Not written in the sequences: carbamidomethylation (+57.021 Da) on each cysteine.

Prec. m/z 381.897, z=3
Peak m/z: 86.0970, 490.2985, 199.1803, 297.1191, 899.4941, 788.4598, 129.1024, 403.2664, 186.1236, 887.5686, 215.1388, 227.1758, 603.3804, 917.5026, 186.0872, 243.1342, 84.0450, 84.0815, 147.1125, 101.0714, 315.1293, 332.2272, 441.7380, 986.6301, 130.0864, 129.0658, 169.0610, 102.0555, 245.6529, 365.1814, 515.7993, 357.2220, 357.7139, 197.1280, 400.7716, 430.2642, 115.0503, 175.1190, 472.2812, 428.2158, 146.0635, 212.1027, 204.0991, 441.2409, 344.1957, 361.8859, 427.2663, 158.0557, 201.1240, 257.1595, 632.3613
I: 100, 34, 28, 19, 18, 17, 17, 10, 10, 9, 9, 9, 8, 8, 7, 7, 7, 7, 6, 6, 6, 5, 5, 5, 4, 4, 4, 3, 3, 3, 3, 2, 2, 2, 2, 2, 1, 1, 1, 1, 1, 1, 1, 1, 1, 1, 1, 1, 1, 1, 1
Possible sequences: {"LLEGQISAGKK": 0.99}
Chemical formula: C50H90N14O16
Calculated mass: 1142.6659 Da
Share of listed intensity explained: 89%
Species: Nematostella vectensis
Neutral mass: 1142.669 Da
Assigned peaks:
84.05: E-H2O immonium
84.08: K-NH3 immonium
86.10: L/I immonium
101.07: Q immonium
102.06: E immonium
129.07: internal AG
129.10: y1-H2O
130.09: y1-NH3
147.11: y1
186.09: internal GQ
186.12: internal GK
199.18: a2
201.12: internal IS
215.14: internal LE-CO
227.18: b2
243.13: internal LE
245.65: y5++
257.16: internal AGK
297.12: internal EGQ-H2O
315.13: internal EGQ
332.23: y3
357.22: y7-H2O++
357.71: y7-NH3++
403.27: y4
428.22: internal LEGQ
472.28: y5-H2O
490.30: y5
515.80: y10++
603.38: y6
788.46: y8
899.49: y9-H2O
917.50: y9

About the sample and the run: Taxon: Nematostella vectensis. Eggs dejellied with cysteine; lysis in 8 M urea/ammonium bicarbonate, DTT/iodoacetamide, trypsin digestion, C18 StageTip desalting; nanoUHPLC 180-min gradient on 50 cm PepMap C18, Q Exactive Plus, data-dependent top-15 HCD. Cleavage enzyme: trypsin. Fragment m/z values are singly charged equivalents where a charge could be assigned, and as recorded otherwise.